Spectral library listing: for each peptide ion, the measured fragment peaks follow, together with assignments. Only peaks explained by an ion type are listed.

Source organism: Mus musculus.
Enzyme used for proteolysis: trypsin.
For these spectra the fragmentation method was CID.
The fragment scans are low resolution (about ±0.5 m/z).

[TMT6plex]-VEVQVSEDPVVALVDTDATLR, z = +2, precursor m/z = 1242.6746
m=1115.66 h=100 [b8]
m=1369.87 h=71 [y13]
m=1000.49 h=25 [b7]
m=784.63 h=24 [b5]
m=460.33 h=21 [y4]
m=1074.75 h=19 [y10]
m=1001.54 h=18 [b7 iso1]
m=1173.89 h=15 [y11]
m=1701.01 h=14 [y16]
m=1003.74 h=14 [y9]
m=676.27 h=13 [y6]
m=685.56 h=13 [b4]
m=557.45 h=12 [b3]
m=1594.97 h=12 [b13]
m=871.58 h=12 [b6]
m=458.29 h=11 [b2]
m=890.42 h=10 [y8]
m=1174.75 h=9 [y11 iso1]
m=1484.90 h=9 [y14]
m=1098.86 h=8 [b8-NH3]
m=1212.61 h=8 [b9]
m=1311.72 h=8 [b10]
m=891.47 h=7 [y8 iso1]
m=1467.92 h=7 [y14-NH3]
m=686.38 h=7 [b4 iso1]
m=756.54 h=7 [a5]
Reliability: secure